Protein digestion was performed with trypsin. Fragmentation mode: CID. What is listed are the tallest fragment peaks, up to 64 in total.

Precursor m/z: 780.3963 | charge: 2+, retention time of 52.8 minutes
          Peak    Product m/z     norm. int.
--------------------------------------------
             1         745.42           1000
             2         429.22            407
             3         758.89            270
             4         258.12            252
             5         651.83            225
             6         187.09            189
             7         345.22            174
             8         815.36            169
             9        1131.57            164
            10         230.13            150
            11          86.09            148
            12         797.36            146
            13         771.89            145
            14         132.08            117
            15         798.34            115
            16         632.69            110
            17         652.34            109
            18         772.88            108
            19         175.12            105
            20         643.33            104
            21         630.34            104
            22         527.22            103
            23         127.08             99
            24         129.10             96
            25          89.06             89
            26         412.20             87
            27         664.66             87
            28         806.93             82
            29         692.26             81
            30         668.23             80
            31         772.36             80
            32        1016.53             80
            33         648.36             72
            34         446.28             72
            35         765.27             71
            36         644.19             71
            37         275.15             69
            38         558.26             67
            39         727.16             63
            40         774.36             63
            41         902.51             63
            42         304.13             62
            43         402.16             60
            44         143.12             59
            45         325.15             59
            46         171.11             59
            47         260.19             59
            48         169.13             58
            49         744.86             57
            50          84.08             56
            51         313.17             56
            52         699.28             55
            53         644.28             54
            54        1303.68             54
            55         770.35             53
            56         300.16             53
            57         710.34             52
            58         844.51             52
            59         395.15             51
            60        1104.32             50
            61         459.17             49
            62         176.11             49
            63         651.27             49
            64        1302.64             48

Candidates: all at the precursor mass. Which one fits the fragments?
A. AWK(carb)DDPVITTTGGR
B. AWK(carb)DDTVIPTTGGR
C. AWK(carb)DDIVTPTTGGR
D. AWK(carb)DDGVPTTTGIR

AWK(carb)DDGVPTTTGIR, choice D. The counts of b and y ions that match are 7 for A, 7 for B, 8 for C and 11 for D.

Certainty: 0.90
Matched peaks: 745.42 is y7, 429.22 is b3, 258.12 is b2, 651.83 is y12(2+), 345.22 is y3, 815.36 is b7, 1131.57 is y11, 230.13 is a2, 86.09 is imm L/I, 797.36 is b7-18, 771.89 is precursor-17(2+), 798.34 is b7-17, 175.12 is y1, 643.33 is y12-17(2+), 630.34 is y6-18, 527.22 is b4-17, 412.20 is b3-17, 1016.53 is y10, 648.36 is y6, 143.12 is internal GI-28, 171.11 is internal GI, 744.86 is y13(2+), 699.28 is b6-17, 1302.64 is y12